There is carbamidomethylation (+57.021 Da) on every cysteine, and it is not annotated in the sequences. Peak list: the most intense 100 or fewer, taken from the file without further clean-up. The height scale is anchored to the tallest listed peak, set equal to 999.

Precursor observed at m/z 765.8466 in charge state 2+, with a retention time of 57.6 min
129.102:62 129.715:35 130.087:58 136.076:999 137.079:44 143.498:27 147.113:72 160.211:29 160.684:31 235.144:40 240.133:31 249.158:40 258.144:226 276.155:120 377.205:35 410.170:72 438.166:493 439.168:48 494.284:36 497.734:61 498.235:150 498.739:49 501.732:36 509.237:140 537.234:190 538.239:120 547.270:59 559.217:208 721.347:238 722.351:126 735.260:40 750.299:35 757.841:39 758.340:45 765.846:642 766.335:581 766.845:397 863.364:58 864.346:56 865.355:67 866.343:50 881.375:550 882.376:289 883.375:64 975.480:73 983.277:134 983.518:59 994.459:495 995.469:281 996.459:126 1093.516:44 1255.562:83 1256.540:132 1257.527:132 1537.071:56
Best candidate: [Gln->pyro-Glu]-QYYVLCSSRDEK, probability 99%
PTMs: cyclisation to pyroglutamate on the N-terminus | Formula: C66H99N17O23S | Calculated monoisotopic mass: 1529.6820 Da | Matched intensity: 66% | Measured neutral mass: 1529.679 Da | Stretches of unproven order: Q1-Y3, S7-D10
Annotated peaks: y1 +K = 147.113 | y2 +E = 276.155 | y6 = 721.347 | y7 +C = 881.375 | y8 +L = 994.459 | y8^2 = 497.734 | y9^2 +V = 547.270 | b3 +[Gln->pyro-Glu]-QYY = 438.166 | b4 +V = 537.234 | y1-H2O = 129.102 | y1-NH3 = 130.087 | y2-H2O = 258.144 | y7-H2O = 863.364 | y7-NH3 = 864.346 | a3 = 410.170 | a4 = 509.237 | precursor^2 = 765.846 | immonium Y = 136.076 | immonium Y iso1 = 137.079 | b3 iso1 = 439.168 | b4 iso1 = 538.239 | y6 iso1 = 722.351 | y7 iso1 = 882.376 | y7 iso2 = 883.375 | y8 iso1 = 995.469

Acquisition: This sample is of Homo sapiens origin. Protease used: trypsin. Which fragmentation method? HCD.